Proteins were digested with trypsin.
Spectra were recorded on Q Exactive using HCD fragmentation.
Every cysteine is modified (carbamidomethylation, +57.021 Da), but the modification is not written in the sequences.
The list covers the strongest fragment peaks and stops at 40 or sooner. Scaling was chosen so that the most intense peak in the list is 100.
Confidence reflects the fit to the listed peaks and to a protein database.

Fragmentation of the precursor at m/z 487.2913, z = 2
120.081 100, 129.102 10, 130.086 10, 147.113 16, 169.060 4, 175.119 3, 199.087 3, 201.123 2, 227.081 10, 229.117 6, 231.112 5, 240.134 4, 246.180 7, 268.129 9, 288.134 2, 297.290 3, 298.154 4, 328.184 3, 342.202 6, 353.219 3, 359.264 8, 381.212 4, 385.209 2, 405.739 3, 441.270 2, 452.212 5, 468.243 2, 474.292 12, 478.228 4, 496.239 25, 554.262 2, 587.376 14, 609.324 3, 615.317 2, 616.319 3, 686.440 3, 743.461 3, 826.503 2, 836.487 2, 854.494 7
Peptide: FT(-18.01)GVIDLVK
Match confidence: 90%
Molecular formula: C47H76N10O12
Calculated mass: 972.5644 Da
Precursor error: +3.7 ppm
Explained intensity: 70%
Cleavages seen: 8 of 8
Measured neutral mass: 972.568 Da
Order not shown by the fragments: none
Fragment matches:
m/z 120.081: F immonium
m/z 147.113: y1
m/z 587.376: y5
m/z 474.292: y4
m/z 130.086: y1-NH3
m/z 129.102: y1-H2O
m/z 359.264: y3
m/z 246.180: y2
m/z 342.202: internal IDL
m/z 229.117: internal ID
m/z 231.112: b2
m/z 240.134: internal T(-18.01)GV
m/z 743.461: y7
m/z 686.440: y6
m/z 328.184: internal VID
m/z 353.219: internal T(-18.01)GVI
m/z 385.209: internal GVID
m/z 615.317: b6
m/z 288.134: b3
m/z 826.503: y8
m/z 201.123: internal ID-CO
m/z 441.270: internal VIDL